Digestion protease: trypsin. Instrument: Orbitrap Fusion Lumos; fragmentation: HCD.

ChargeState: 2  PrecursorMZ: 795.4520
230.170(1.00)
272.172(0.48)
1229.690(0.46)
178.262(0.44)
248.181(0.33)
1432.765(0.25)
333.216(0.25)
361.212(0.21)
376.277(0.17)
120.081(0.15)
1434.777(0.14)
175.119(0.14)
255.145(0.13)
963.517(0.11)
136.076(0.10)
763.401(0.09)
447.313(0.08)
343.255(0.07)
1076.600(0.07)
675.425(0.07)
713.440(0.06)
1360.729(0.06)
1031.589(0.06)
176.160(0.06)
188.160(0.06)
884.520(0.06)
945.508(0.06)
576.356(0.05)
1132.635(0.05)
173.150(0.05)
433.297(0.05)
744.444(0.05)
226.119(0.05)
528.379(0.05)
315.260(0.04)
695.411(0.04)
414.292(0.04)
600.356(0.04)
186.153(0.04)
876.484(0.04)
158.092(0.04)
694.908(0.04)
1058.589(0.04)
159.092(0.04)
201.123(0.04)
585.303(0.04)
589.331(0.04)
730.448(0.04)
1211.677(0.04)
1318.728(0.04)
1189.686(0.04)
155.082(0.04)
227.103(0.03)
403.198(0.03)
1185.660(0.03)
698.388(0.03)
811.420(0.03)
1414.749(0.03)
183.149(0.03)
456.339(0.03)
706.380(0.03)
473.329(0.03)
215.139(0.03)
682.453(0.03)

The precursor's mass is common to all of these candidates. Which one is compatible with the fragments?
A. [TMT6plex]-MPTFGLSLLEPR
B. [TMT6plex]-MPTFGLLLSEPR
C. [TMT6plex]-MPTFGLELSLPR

Answer: A

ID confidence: 0.99
Peak assignments:
m/z 120.081: immonium F
m/z 158.092: y1-NH3
m/z 175.119: y1
m/z 230.170: whole tag
m/z 255.145: y2-NH3
m/z 272.172: y2
m/z 333.216: a1
m/z 361.212: b1
m/z 403.198: int. PTFG
m/z 706.380: b4
m/z 763.401: b5
m/z 876.484: b6
m/z 884.520: y8
m/z 945.508: b7-H2O
m/z 963.517: b7
m/z 1031.589: y9
m/z 1058.589: b8-H2O
m/z 1076.600: b8
m/z 1132.635: y10
m/z 1189.686: b9
m/z 1211.677: y11-H2O
m/z 1229.690: y11
m/z 1318.728: b10